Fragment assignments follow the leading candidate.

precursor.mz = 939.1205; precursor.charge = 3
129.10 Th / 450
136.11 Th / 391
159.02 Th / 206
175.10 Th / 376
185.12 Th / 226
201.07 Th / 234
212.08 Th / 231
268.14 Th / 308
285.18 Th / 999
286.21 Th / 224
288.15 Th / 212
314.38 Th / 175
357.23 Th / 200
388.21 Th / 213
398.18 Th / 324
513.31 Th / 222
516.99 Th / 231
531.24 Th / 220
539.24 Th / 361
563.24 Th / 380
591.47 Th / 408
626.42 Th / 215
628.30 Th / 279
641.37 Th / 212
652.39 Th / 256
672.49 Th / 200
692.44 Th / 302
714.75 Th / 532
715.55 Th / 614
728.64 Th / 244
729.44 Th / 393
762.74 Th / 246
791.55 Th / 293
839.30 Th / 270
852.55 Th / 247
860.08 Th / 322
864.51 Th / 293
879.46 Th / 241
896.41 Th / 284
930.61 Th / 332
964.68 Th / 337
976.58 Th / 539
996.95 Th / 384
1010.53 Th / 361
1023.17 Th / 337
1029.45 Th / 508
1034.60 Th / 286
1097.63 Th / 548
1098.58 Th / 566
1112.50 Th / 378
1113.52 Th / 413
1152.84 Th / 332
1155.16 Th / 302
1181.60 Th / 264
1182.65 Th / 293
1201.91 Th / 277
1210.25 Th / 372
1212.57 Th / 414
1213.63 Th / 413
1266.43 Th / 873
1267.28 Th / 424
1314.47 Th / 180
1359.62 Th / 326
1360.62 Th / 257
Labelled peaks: 175.10 y1 | 285.18 b2 | 288.15 y2 | 398.18 b3 | 513.31 b4 | 531.24 b9^2+ | 563.24 y4 | 626.42 b5 | 672.49 b12^2+ | 692.44 y5 | 860.08 b15^2+ | 864.51 b7 | 976.58 y17^2+ | 1010.53 y8 | 1097.63 y9 | 1212.57 y10 | 1266.43 y22^2+ | 1359.62 y11 | 1360.62 y11 iso1
Candidate peptides: {"FHLDLTHPVED[Dehydrated]GIFDSGNFEQFLR": 0.45, "FHLDLTHPVE[Dehydrated]DGIFDSGNFEQFLR": 0.40}
Protein: Ribosomal protein eL22-like 1 (Rpl22l1, Q9D7S7) | Location: 16-39 | Species: Mus musculus | Measured neutral mass: 2814.340 Da

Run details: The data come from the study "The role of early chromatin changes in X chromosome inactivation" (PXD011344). The biological material was derived from Mus musculus. Experimental condition: strain: TX1072 female embryonic stem cell line or derived clone; material: embryonic stem cell nuclear extract; extract: anti-FLAG immunoprecipitation, on-bead digest. Digest: trypsin. Spectra from Orbitrap Fusion, fragmentation method HCD. The fragment scans are low resolution (about ±0.5 m/z).